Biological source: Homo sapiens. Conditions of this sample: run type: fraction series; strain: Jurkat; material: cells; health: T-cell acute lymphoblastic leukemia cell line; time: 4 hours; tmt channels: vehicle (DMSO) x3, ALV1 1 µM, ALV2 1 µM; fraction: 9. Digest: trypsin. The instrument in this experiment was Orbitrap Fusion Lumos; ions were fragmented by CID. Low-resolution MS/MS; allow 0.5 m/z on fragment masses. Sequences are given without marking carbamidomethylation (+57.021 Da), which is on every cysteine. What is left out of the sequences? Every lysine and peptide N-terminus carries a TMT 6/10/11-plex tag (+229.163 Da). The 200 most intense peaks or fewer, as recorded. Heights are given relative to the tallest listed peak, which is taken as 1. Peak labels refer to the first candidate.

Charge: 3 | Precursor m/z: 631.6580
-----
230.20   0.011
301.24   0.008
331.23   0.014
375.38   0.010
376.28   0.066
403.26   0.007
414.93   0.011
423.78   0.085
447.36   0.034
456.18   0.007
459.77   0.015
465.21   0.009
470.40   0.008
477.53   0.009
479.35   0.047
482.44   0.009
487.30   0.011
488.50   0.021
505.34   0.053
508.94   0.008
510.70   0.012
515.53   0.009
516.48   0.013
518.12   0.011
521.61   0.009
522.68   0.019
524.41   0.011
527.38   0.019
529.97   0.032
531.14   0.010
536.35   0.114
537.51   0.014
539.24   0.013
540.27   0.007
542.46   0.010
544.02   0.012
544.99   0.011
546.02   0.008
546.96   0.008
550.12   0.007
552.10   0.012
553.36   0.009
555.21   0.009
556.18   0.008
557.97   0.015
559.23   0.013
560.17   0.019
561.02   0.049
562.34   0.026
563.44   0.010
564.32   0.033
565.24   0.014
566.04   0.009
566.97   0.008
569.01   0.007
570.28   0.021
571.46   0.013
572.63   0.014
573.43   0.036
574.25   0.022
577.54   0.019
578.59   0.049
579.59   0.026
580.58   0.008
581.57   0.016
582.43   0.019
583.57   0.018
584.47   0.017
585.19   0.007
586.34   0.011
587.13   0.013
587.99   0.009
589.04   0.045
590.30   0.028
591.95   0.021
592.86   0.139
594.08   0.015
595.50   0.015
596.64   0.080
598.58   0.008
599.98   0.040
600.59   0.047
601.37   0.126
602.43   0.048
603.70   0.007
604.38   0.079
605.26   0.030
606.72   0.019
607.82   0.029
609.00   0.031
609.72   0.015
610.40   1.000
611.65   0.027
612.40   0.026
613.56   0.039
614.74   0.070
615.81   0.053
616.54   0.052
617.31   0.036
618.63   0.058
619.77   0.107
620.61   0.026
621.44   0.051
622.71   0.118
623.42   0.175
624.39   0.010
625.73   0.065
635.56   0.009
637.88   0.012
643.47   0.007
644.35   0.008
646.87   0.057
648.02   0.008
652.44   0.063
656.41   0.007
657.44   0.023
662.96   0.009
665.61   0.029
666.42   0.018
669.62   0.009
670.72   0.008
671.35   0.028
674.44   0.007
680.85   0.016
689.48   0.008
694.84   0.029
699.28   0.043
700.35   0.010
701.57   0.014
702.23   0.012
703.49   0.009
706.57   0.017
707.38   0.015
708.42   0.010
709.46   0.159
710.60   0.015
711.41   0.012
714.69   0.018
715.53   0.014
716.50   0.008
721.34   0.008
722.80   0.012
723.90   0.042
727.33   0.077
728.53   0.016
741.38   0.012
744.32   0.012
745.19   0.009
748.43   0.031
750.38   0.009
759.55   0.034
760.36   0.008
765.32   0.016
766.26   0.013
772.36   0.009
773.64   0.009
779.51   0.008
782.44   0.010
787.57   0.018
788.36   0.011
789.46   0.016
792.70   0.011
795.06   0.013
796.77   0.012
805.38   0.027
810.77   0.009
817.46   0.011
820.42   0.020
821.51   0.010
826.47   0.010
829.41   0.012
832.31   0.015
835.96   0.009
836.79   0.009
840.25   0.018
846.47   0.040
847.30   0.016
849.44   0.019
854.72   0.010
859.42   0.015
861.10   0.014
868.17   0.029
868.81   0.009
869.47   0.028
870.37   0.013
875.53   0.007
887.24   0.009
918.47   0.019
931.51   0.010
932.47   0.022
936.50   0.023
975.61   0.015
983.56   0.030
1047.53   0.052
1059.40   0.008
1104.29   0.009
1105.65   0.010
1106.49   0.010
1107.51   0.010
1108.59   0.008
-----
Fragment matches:
376.28,y1 +K
505.34,y2 +E
652.44,y3 +F
709.46,y4 +G
846.47,y5 +H
423.78,y5^2
646.87,y9^2
601.37,b4
748.43,b5 +M[+15.9949]
805.38,b6 +G
1047.53,b8 +LE
592.86,b9^2 +H
621.44,b10^2 +G
694.84,b11^2 +F
602.43,b4 iso1
710.60,y4 iso1
847.30,y5 iso1
Candidate sequences: {"AGQDM[+15.9949]GLEHGFEK": "99%"}
Precursor error: +0.9 ppm
Matched intensity: 18%
Bond coverage: 8 of 12
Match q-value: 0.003
Species: Homo sapiens